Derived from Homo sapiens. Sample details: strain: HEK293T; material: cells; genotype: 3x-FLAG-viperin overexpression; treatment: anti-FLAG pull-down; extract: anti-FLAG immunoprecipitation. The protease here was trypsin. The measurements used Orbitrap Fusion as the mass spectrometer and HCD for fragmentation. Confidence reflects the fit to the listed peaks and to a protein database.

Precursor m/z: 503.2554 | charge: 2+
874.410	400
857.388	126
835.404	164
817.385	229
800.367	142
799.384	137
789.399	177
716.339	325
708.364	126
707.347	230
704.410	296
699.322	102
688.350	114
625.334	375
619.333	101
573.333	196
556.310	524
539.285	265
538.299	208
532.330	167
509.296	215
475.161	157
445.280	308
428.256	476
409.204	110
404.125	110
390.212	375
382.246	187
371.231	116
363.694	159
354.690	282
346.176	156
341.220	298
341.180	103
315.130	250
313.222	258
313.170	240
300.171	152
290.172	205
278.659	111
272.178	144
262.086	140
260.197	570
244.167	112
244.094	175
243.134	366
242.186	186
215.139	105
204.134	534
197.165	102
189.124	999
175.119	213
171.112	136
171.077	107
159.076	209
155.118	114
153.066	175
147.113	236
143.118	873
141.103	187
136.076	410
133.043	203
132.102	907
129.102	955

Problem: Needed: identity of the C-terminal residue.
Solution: L/I, that is, leucine or isoleucine.

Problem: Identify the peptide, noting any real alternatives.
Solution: KLADQC(cam)TGL
Est. probability: 0.99
Also possible: -

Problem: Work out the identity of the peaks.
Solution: 132.102 y1 | 133.043 C(cam) immonium | 171.112 y2-H2O | 189.124 y2 | 242.186 b2 | 278.659 b5 2+ | 290.172 y3 | 313.222 b3 | 315.130 int. ADQ | 404.125 int. DQC(cam) | 428.256 b4 | 475.161 int. ADQC(cam) | 538.299 b5-H2O | 539.285 b5-NH3 | 556.310 b5 | 688.350 a6 | 716.339 b6 | 799.384 b7-H2O | 800.367 b7-NH3 | 817.385 b7 | 857.388 b8-NH3 | 874.410 b8

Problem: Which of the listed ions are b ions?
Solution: b2, b3, b4, b5, b6, b7 and b8.

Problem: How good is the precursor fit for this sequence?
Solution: From the calculated m/z, 503.2553, an error of +0.2 ppm follows.

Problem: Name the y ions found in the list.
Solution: y1, y2 and y3.